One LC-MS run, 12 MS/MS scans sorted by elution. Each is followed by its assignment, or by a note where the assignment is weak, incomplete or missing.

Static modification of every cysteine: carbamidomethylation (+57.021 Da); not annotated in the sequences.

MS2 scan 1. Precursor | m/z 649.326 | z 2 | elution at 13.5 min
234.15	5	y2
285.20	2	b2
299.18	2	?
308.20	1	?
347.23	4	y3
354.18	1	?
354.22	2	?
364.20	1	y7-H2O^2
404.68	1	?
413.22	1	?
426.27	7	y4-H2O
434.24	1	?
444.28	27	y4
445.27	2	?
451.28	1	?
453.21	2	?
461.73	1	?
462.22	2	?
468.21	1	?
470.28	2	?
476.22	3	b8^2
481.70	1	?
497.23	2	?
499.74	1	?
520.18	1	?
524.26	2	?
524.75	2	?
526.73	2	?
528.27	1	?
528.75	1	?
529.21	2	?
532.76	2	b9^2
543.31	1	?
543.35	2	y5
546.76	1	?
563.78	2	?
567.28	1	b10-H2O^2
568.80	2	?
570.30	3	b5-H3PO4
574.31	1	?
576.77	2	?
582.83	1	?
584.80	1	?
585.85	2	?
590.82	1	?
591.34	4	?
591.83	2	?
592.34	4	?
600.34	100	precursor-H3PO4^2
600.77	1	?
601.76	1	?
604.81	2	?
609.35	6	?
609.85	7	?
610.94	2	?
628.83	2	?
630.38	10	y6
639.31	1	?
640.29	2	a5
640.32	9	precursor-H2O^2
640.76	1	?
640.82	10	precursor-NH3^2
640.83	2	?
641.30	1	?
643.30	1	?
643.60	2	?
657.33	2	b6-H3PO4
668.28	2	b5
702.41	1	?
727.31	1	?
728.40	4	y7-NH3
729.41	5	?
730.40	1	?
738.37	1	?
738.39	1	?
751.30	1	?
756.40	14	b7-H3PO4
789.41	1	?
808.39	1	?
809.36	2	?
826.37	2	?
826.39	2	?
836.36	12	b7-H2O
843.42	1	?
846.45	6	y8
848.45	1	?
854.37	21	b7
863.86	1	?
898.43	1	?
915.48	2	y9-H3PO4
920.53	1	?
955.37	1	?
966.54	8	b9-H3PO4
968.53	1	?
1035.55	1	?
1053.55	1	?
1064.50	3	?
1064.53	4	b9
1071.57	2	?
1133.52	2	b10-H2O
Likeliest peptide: RKS[+79.9663]TDSVPISK (95%)
Chemical formula: C51H93N16O21P | Backbone bonds with an ion: 7 of 10 | Observed mass: 1296.637 Da

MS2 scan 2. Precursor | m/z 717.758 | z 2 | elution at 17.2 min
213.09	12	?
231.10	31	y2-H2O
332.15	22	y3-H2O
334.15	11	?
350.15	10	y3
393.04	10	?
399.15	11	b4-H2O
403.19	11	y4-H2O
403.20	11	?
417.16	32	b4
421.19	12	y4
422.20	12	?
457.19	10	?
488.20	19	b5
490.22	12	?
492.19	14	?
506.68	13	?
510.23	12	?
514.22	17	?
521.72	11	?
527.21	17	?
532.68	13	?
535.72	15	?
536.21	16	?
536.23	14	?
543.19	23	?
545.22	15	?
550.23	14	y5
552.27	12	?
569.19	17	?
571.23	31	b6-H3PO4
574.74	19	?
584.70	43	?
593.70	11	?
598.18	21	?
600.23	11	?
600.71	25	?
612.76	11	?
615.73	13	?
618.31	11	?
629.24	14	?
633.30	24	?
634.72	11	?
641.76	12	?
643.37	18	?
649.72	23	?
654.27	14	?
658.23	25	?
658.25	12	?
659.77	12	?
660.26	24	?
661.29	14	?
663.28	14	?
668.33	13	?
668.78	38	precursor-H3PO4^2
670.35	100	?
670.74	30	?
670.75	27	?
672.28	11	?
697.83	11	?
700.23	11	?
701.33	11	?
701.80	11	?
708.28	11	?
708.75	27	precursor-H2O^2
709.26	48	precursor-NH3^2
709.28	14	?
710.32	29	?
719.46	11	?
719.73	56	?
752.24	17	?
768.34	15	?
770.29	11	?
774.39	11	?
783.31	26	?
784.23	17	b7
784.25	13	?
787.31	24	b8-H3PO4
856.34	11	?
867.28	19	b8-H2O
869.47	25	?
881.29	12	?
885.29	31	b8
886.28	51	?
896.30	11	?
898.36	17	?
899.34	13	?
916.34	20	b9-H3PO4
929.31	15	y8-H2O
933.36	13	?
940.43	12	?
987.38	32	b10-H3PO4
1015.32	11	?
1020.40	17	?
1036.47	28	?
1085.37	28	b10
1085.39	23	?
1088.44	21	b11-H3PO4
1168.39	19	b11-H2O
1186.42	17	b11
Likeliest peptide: TDAEAT[+79.9663]DTEATET (90%); alternatively T[+79.9663]DAEATDTEATET (5%)
Same sequence; the site is what is uncertain.
Chemical formula: C52H84N13O32P | Backbone bonds with an ion: 7 of 12 | Observed mass: 1433.501 Da

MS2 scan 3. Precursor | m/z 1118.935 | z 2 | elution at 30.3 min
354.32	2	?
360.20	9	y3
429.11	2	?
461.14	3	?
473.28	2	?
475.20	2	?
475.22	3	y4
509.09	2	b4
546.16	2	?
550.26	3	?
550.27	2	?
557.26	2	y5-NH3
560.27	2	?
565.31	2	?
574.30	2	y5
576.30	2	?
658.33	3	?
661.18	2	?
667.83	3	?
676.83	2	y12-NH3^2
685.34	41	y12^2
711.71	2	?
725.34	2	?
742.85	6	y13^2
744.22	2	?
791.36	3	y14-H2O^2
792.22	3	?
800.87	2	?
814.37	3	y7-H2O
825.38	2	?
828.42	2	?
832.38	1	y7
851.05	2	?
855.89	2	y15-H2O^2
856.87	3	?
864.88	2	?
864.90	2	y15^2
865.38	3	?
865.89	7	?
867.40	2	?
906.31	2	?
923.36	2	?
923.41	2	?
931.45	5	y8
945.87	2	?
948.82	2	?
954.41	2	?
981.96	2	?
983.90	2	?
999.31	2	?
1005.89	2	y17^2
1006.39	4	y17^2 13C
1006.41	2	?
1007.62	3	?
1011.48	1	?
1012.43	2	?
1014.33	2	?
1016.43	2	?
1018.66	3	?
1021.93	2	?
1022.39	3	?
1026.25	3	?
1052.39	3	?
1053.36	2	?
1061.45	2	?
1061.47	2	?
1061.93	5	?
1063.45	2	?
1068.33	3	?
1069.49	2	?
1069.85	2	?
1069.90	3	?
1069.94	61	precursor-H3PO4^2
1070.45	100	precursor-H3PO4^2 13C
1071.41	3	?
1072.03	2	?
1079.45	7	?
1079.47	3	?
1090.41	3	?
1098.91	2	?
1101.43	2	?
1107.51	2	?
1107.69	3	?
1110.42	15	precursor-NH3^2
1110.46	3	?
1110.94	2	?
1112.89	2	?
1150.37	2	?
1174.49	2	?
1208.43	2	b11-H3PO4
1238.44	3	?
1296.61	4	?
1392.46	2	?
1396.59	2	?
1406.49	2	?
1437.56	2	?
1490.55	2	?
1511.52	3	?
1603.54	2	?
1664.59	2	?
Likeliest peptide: [-17.0265]-QDS[+79.9663]DEDDGPQRVEEVDQGR (99%)
Chemical formula: C84H130N27O43P | Backbone bonds with an ion: 9 of 18 | Observed mass: 2235.855 Da

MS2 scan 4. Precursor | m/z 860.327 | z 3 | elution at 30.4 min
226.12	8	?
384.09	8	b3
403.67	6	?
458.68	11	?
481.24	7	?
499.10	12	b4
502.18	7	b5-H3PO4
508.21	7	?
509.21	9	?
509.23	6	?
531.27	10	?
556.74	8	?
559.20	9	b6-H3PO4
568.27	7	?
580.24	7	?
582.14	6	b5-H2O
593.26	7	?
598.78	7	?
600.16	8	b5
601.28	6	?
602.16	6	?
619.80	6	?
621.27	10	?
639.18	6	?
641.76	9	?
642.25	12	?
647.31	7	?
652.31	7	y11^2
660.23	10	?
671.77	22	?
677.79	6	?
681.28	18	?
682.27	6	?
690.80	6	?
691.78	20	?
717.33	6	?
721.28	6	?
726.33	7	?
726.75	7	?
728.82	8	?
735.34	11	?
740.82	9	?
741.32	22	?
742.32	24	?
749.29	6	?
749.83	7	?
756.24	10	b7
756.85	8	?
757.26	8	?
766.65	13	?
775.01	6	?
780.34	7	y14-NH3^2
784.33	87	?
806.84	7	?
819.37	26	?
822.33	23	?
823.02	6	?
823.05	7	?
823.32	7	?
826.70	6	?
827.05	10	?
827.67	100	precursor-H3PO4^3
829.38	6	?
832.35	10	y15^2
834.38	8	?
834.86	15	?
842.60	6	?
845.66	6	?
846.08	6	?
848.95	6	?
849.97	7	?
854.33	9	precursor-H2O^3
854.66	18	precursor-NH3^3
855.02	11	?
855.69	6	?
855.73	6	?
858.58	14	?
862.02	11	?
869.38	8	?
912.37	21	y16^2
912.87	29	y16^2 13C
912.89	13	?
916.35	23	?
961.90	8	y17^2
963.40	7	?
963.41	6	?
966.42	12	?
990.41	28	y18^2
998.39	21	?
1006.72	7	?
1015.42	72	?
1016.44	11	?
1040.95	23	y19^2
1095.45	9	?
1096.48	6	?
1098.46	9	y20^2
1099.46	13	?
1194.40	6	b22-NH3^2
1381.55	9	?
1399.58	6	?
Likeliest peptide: S[+79.9663]DTDTGVCSGTDEDPDDKNAPFR (85%); alternatively SDT[+79.9663]DTGVCSGTDEDPDDKNAPFR (5%)
Same sequence; the site is what is uncertain.
Chemical formula: C99H152N29O48PS | Backbone bonds with an ion: 7 of 22 | Observed mass: 2577.959 Da

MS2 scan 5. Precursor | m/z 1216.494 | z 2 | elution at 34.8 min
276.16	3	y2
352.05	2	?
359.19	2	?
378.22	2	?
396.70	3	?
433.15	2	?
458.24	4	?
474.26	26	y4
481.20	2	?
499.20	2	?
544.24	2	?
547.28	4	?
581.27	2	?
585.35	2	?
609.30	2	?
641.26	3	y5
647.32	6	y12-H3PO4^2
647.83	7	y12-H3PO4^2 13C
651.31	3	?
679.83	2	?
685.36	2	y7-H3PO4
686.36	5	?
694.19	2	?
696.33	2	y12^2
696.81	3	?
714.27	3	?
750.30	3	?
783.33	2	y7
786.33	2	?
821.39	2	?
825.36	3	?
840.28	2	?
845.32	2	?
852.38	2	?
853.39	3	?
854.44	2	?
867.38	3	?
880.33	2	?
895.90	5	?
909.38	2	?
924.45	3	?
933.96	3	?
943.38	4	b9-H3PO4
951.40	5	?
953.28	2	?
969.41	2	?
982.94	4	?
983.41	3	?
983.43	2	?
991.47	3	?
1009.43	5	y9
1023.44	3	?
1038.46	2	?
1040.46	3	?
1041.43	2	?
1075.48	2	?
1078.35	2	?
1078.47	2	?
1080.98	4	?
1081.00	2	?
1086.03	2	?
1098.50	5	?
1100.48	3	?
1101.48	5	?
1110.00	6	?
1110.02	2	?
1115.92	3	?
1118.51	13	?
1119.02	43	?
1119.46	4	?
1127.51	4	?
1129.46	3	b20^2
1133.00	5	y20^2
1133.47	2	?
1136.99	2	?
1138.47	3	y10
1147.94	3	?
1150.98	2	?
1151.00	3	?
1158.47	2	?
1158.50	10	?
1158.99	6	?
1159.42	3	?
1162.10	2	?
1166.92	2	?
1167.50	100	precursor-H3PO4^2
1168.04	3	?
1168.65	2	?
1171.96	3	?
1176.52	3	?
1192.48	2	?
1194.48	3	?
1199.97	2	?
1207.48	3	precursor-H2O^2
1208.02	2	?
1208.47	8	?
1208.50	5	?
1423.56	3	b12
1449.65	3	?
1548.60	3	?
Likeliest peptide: S[+79.9663]WDSSSPVDRPEPEAAS[+79.9663]PTTR (80%)
Observed mass: 2430.973 Da

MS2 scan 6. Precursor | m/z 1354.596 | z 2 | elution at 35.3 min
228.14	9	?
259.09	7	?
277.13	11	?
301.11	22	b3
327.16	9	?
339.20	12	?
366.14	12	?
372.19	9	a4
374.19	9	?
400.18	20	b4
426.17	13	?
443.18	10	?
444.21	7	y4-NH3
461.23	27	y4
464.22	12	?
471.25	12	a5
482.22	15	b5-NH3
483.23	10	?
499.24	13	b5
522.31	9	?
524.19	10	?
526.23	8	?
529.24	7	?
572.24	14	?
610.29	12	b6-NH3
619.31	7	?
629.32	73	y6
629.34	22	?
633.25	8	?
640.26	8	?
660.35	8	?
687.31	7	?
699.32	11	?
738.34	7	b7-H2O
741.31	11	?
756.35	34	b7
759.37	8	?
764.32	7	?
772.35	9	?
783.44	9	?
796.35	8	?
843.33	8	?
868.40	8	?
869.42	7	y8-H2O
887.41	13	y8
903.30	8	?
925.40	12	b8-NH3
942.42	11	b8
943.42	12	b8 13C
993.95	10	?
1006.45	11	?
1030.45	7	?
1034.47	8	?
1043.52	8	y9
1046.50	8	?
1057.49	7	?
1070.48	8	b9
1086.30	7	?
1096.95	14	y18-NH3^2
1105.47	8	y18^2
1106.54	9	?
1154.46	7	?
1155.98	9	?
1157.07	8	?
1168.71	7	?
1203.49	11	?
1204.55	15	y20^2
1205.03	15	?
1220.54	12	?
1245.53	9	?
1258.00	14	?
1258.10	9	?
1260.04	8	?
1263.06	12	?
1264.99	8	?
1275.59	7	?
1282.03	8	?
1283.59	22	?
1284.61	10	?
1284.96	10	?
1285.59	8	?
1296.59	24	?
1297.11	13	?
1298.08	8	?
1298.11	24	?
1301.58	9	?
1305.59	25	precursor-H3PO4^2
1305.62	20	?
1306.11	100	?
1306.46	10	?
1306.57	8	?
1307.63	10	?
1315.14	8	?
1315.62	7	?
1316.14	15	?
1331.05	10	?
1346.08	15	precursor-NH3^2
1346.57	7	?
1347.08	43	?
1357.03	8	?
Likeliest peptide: GQDVVQEWQETS[+79.9663]PTREEPAGEQK (55%); alternatively GQDVVQEWQET[+79.9663]SPTREEPAGEQK (20%); alternatively GQDVVQEWQETSPT[+79.9663]REEPAGEQK (15%)
Same sequence; the site is what is uncertain.
Observed mass: 2707.177 Da

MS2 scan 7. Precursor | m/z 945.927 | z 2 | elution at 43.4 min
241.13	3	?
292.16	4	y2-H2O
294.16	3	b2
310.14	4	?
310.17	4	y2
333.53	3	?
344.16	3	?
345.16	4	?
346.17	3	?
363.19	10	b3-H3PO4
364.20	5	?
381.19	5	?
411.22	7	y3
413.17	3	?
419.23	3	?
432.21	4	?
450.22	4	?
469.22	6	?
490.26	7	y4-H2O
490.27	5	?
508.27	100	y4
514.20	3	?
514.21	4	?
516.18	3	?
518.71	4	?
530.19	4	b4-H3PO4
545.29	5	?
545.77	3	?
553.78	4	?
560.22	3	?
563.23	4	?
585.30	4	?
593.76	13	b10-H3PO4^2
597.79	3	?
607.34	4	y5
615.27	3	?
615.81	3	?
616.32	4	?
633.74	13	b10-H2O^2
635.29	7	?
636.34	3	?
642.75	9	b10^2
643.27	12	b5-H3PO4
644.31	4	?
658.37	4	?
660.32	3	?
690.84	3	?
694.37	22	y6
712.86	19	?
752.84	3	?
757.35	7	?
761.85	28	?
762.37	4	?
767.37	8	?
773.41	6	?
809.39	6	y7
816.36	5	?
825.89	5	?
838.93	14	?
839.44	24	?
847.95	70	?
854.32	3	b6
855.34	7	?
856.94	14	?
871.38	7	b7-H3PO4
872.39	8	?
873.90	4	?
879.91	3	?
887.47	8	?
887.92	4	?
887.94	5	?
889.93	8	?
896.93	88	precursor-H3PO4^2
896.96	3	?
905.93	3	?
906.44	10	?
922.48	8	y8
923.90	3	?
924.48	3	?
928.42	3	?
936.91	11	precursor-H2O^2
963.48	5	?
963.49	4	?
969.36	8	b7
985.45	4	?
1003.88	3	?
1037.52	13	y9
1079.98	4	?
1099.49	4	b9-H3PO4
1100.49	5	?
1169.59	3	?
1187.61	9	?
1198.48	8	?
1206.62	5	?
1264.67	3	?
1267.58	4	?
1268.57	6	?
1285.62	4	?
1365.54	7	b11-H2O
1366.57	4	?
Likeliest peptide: RHS[+79.9663]S[+79.9663]LIDIDSVPTYK (99%)
Chemical formula: C76H125N21O31P2 | Backbone bonds with an ion: 9 of 14 | Observed mass: 1889.839 Da

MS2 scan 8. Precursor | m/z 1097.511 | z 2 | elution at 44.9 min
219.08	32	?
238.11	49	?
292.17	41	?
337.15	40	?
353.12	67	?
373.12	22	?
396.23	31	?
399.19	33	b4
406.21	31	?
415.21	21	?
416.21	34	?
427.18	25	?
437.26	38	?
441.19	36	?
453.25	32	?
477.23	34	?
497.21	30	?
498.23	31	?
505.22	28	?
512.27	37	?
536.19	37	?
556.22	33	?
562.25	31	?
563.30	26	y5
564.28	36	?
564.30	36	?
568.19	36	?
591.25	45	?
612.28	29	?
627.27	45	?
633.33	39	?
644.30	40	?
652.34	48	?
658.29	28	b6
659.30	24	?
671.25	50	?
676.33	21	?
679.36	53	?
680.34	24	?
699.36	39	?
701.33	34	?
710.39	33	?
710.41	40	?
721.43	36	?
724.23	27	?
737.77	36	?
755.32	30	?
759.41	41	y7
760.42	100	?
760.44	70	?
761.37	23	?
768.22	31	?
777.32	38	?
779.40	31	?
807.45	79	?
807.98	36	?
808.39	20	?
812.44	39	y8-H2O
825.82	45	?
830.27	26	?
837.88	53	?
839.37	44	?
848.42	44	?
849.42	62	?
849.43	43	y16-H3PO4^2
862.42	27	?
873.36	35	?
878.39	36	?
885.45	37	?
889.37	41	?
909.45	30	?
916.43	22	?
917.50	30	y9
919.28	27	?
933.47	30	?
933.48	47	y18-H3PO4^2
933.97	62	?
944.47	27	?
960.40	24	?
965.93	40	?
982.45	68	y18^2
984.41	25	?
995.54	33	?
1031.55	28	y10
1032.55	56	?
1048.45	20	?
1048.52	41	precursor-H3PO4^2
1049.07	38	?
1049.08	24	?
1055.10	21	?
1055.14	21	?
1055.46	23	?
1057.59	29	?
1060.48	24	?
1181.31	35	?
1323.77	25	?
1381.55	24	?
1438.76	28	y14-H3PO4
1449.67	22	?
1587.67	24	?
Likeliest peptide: TEPACVS[+79.9663]PIQNSAPVSDLTK (85%)
Chemical formula: C89H149N24O36PS | Backbone bonds with an ion: 7 of 19 | Observed mass: 2193.007 Da

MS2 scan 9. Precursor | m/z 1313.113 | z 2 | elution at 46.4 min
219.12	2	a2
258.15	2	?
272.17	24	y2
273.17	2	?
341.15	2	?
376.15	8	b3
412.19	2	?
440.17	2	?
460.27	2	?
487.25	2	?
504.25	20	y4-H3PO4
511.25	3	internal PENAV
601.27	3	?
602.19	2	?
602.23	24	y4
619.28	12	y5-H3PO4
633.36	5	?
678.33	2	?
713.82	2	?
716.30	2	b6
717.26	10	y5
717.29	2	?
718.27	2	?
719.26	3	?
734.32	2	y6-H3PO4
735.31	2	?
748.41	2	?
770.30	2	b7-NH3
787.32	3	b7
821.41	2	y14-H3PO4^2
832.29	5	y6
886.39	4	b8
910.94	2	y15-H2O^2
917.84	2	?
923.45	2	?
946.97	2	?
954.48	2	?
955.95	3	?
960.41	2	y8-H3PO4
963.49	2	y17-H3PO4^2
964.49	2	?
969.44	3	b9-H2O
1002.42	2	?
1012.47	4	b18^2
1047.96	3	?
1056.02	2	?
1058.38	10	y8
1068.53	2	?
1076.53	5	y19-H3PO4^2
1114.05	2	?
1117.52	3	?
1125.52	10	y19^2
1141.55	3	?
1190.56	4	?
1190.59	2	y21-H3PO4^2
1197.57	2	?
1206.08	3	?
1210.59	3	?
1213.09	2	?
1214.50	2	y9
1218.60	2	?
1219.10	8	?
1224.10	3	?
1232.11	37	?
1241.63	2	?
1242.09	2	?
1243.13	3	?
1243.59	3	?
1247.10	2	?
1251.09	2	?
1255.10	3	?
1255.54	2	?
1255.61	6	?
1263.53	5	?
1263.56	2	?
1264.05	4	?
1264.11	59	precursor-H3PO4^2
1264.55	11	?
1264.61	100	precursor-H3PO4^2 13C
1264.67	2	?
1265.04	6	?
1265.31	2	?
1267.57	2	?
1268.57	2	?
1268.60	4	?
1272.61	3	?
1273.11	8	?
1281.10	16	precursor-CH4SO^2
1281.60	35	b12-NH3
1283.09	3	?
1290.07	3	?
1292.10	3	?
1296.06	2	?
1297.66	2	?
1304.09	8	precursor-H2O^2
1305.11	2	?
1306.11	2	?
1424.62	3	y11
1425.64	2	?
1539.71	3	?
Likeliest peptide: M[+15.9949]VEPENAVTITPLRPEDDYS[+79.9663]PR (90%)
Chemical formula: C109H174N29O42PS | Backbone bonds with an ion: 11 of 21 | Observed mass: 2624.211 Da

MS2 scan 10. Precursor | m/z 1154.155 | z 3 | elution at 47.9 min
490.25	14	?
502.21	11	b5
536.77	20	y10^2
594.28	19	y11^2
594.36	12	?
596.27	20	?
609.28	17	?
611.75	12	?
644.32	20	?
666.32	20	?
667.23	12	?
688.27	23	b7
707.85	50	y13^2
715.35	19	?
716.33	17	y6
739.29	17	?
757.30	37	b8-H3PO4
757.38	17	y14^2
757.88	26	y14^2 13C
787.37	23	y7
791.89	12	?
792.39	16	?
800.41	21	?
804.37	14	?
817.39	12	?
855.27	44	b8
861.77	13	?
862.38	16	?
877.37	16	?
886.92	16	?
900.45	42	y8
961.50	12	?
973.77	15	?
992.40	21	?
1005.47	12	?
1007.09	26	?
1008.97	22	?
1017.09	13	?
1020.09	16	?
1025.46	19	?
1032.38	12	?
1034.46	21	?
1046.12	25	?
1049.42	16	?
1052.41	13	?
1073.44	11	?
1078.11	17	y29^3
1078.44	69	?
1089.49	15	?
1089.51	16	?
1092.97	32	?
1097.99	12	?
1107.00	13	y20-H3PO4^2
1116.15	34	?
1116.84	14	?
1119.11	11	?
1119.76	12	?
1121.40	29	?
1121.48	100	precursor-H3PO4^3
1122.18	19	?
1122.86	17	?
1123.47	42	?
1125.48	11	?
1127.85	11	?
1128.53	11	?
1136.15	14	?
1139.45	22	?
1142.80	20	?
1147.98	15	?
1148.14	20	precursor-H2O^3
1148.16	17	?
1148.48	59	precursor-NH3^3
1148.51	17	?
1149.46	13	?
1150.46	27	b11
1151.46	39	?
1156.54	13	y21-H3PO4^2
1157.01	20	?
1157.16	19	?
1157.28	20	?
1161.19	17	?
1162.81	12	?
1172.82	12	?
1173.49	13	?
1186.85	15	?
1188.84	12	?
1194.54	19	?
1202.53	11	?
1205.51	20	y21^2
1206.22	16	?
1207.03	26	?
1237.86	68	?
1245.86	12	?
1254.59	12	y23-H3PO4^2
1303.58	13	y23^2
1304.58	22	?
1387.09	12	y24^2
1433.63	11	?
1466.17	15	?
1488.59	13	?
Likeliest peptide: DISEGGES[+79.9663]PVVQS[+79.9663]DEEEVQVDTALATSHTDR (90%)
Chemical formula: C134H216N38O65P2 | Backbone bonds with an ion: 13 of 30 | Observed mass: 3459.443 Da

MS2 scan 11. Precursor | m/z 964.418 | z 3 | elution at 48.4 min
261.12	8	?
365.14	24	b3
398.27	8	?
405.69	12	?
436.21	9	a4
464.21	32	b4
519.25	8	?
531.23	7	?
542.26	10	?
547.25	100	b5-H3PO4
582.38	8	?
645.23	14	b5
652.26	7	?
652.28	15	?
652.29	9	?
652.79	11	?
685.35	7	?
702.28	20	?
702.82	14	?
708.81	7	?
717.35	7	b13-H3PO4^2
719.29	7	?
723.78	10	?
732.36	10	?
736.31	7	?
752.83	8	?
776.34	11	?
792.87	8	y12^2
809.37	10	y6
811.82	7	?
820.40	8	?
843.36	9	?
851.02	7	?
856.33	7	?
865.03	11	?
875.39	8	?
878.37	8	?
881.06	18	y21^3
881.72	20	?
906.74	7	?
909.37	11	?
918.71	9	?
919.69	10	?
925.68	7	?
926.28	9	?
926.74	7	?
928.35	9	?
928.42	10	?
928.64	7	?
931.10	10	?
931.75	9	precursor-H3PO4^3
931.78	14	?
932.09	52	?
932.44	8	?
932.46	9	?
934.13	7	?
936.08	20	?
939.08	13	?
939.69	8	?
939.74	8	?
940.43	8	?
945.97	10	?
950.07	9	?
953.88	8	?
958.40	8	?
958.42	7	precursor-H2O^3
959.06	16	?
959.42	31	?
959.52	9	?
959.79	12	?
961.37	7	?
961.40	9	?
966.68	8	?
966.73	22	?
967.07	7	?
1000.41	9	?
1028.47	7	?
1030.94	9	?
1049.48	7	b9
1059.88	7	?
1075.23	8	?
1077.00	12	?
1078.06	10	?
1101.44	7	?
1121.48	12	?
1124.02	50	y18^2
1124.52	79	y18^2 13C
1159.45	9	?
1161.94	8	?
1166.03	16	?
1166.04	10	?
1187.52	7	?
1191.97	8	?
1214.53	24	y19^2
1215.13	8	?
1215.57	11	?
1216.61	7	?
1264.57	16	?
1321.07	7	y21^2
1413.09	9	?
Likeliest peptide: SYNVT[+79.9663]PPPIEESHPYYQEIYNDR (85%)
Chemical formula: C127H180N31O45P | Backbone bonds with an ion: 7 of 22 | Observed mass: 2890.232 Da

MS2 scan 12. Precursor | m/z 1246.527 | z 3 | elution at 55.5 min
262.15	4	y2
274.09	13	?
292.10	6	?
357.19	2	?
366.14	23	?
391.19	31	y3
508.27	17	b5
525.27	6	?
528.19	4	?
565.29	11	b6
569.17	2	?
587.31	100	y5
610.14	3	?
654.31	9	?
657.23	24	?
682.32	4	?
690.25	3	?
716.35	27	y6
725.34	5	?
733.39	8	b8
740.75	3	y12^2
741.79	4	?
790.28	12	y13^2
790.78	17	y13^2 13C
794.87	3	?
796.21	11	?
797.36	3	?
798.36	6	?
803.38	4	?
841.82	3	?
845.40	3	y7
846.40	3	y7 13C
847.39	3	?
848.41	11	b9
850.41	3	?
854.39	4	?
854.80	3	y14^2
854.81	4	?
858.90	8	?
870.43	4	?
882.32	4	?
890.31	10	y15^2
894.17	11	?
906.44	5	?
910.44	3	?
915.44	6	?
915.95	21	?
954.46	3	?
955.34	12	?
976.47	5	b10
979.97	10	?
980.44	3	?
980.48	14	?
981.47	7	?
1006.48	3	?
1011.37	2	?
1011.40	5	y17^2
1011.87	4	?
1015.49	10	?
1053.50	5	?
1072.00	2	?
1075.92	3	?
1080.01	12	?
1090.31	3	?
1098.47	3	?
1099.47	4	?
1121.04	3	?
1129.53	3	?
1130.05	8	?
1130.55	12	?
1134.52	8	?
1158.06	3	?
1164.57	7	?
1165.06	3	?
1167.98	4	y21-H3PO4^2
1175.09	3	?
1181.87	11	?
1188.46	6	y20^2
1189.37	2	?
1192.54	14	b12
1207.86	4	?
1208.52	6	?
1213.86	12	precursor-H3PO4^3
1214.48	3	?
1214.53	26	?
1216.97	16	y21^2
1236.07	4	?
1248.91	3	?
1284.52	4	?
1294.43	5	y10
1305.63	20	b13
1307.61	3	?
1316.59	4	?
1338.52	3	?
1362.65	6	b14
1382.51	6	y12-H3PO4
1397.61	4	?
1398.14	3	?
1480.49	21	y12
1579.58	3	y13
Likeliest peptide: APEPLGPADQSELGPEQLEAEVGES[+79.9663]S[+79.9663]DEEPVESR (99%)
Chemical formula: C149H235N39O69P2 | Backbone bonds with an ion: 19 of 33 | Observed mass: 3736.559 Da

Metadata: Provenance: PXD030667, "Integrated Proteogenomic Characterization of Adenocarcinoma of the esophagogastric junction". The sample was prepared from Homo sapiens. Proteins were cut into peptides with trypsin. Spectrometer: autoflex.